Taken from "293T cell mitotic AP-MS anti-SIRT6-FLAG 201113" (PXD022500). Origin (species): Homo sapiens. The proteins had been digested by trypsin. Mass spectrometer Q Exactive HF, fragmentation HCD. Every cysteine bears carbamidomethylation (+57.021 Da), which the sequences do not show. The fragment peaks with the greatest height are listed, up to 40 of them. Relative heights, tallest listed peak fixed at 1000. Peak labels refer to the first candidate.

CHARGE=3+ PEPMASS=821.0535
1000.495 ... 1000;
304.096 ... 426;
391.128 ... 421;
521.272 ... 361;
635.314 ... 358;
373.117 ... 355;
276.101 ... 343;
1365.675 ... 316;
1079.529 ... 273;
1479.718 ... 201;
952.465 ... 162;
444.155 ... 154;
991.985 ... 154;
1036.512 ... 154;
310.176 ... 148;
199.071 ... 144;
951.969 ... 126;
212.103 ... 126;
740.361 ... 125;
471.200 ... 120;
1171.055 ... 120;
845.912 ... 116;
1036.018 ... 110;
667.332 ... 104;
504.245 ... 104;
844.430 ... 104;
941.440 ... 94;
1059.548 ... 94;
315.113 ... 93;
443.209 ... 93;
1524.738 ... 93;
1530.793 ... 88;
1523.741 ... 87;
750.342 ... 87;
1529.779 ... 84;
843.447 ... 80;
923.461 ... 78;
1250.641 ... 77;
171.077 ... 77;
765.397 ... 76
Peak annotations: internal NP at 212.103 | a(2) at 276.101 | b(2) at 304.096 | y(2) at 310.176 | internal PGC at 315.113 | b(3)-H2O at 373.117 | b(3) at 391.128 | b(4)-H2O at 444.155 | internal PGCGV at 471.200 | y(4)-NH3 at 504.245 | y(4) at 521.272 | y(5) at 635.314 | y(6) at 750.342 | y(12)++ at 765.397 | y(14)++ at 843.447 | y(15)++ at 923.461 | y(16)++ at 951.969 | y(16)++ M+1 at 952.465 | y(17)-NH3++ at 991.985 | y(17)++ at 1000.495 | y(18)++ at 1036.018 | y(18)++ M+1 at 1036.512 | y(9) at 1059.548 | y(19)++ at 1079.529 | y(12) at 1529.779 | y(12) M+1 at 1530.793
Matches:
* CE(+14.02)SAPGCGVWQRPVIDNPNYK [90%]
Elemental formula: C106H161N31O33S2; Precursor error: +2.9 ppm; Backbone bonds with an ion: 12 of 20; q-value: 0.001; Protein match: Calnexin (CANX, P27824); Location: 360-380; Measured neutral mass: 2460.139 Da